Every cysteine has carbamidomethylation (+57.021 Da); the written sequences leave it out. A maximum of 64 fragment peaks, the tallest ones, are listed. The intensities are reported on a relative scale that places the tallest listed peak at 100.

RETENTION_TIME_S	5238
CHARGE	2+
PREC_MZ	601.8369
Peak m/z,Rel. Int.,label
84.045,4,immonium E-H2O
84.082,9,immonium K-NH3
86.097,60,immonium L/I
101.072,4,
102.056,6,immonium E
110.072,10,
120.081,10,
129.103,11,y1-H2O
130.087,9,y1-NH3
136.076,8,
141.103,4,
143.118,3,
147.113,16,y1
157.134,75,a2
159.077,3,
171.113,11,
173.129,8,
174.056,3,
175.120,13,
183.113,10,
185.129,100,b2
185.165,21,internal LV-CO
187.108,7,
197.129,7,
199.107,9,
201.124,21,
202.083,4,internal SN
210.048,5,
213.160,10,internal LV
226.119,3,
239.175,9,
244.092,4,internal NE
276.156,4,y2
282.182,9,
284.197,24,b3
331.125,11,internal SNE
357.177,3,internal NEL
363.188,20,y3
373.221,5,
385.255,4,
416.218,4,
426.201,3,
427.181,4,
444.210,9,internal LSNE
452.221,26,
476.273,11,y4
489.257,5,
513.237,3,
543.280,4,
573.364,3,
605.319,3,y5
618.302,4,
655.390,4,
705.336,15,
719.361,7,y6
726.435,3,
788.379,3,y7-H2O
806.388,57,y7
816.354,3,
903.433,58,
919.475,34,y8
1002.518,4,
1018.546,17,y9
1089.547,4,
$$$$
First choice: ALVLSNELSEK
Match confidence: 0.99
Alternatives: none in contention
Molecular formula: C52H91N13O19; Calculated monoisotopic mass: 1201.6554 Da; Precursor mass error: +3.2 ppm; Backbone bonds with an ion: 9 of 10; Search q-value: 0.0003; Protein match: Non-muscle myosin heavy chain II (nmy-2, Q22869); Taxon: Caenorhabditis elegans; Measured neutral mass: 1201.659 Da
Probable second peptide in the scan: LSVPTSEWQR (2+, m/z 601.81): y1 175.12, b2 201.12, y3 489.26, y4 618.30, y5 705.34, y7 903.43

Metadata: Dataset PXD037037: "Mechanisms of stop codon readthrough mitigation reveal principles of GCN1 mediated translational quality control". Organisms in this study: Caenorhabditis elegans and Homo sapiens. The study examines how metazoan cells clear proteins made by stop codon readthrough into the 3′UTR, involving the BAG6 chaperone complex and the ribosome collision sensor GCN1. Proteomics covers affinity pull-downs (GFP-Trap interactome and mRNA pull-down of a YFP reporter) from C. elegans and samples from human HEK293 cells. Digestion enzyme: trypsin. Instrument used: Q Exactive HF. Fragmentation used: HCD.